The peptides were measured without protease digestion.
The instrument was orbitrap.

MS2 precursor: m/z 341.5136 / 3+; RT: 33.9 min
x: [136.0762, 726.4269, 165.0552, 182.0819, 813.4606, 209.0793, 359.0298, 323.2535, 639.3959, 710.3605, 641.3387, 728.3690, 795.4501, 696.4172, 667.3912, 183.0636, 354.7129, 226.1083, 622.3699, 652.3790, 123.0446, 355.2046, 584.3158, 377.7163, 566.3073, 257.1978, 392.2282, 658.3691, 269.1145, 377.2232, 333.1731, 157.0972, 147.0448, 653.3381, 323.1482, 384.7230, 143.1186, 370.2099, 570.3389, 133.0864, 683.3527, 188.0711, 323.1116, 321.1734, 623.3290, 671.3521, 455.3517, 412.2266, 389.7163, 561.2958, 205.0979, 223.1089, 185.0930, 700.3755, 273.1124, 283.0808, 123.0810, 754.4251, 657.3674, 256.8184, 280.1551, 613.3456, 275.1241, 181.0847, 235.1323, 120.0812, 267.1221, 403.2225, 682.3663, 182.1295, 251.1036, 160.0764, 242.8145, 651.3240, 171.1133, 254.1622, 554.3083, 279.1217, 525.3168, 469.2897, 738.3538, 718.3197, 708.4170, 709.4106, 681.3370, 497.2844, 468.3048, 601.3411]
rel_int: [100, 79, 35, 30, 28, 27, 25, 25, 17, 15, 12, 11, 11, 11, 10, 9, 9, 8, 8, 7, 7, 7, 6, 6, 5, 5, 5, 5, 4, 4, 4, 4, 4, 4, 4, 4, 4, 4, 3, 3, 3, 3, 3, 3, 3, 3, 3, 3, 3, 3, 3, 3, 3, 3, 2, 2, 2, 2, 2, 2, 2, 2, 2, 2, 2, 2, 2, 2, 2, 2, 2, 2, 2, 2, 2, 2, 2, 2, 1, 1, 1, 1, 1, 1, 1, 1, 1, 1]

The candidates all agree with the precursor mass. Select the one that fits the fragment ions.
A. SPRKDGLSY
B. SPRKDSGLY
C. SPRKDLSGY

A.

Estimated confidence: 0.99
Identified fragments:
imm. Y 136.0762
a7 726.4269
y1 182.0819
b6 641.3387
int PRKDGL 667.3912
b5 584.3158
b7^2 377.7163
b5-H2O 566.3073
y2 269.1145
a2 157.0972
b6^2 321.1734
b6-H2O 623.3290
b8-H2O^2 412.2266
b2 185.0930
b7 754.4251
y7^3 280.1551
a6 613.3456
y2-H2O 251.1036
int PRKDG 554.3083
b4 469.2897
int PRKD 497.2844